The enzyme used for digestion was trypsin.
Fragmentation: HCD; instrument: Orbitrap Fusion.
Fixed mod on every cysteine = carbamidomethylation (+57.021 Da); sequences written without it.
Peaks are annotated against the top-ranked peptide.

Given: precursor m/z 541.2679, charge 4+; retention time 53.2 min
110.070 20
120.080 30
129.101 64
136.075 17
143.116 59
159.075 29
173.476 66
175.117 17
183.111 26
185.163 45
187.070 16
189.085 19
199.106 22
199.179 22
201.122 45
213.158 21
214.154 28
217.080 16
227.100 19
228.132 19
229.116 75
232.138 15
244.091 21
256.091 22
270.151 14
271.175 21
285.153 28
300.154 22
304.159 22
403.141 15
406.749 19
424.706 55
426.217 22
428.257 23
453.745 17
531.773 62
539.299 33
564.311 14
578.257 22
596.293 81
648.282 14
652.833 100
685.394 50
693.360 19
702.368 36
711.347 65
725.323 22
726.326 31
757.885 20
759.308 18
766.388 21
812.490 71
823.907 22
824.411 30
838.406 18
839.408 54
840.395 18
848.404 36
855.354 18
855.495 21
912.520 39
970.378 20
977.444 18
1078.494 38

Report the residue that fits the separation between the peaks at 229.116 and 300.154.
For a gap of 71.038, the match is alanine (A), with residue mass 71.037.

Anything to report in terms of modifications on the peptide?
Nope.

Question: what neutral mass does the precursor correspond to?
From (m/z − 1.00728) × 4 we get 2161.042 Da.

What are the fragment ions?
{"175.12": "y1", "232.14": "y2", "426.22": "y4", "539.30": "y5", "270.15": "y5^2", "711.35": "y7", "848.40": "y8", "424.71": "y8^2", "977.44": "y9", "1078.49": "y10", "596.29": "y11^2", "652.83": "y12^2", "702.37": "y13^2", "823.91": "y15^2", "229.12": "b2", "300.15": "b3", "759.31": "b7", "693.36": "y13-H2O^2", "757.89": "y14-NH3^2", "201.12": "a2", "403.14": "internal DASE", "110.07": "imm. H", "824.41": "y15^2 isotope"}

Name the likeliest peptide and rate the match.
1) LDASEDQVLITEHGDLGHGR: almost certain, 99%